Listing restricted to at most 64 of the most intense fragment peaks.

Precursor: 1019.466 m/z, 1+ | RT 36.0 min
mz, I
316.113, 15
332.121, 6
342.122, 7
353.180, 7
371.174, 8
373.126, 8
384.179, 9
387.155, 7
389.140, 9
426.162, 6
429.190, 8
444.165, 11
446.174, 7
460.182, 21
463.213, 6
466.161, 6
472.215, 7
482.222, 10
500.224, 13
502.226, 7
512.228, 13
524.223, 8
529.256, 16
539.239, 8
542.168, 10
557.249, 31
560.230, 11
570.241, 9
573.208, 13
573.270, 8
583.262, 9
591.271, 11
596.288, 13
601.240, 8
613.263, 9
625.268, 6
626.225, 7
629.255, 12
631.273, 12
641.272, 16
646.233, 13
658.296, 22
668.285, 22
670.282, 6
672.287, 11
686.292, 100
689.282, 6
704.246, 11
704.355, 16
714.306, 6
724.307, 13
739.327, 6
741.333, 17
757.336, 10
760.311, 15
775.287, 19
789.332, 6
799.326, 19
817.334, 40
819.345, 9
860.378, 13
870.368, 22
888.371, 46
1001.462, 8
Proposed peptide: GEEIGAEMAL
Certainty: high, 98%
PTMs: none; Elemental formula: C42H70N10O17S; Bond coverage: 6 of 9; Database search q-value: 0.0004; Taxon: Homo sapiens; Order not fixed by the main ion series: G1-E3, G5-A6
Matched peaks: y4 = 463.21, y6 = 591.27, y7 = 704.36, b3 = 316.11, b4 = 429.19, b6 = 557.25, b7 = 686.29, b8 = 817.33, b9 = 888.37, y6-18 = 573.27, b6-18 = 539.24, b7-18 = 668.29, b8-18 = 799.33, b9-18 = 870.37, a6 = 529.26, a7 = 658.30, a8 = 789.33, a9 = 860.38, prec-18 = 1001.46, internal AEM = 332.12, internal GAEM = 389.14

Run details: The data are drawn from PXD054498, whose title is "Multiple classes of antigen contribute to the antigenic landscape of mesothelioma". Organism of origin: Homo sapiens. The workflow contained no protease digestion step. For these measurements the instrument was Bruker Daltonics timsTOF series.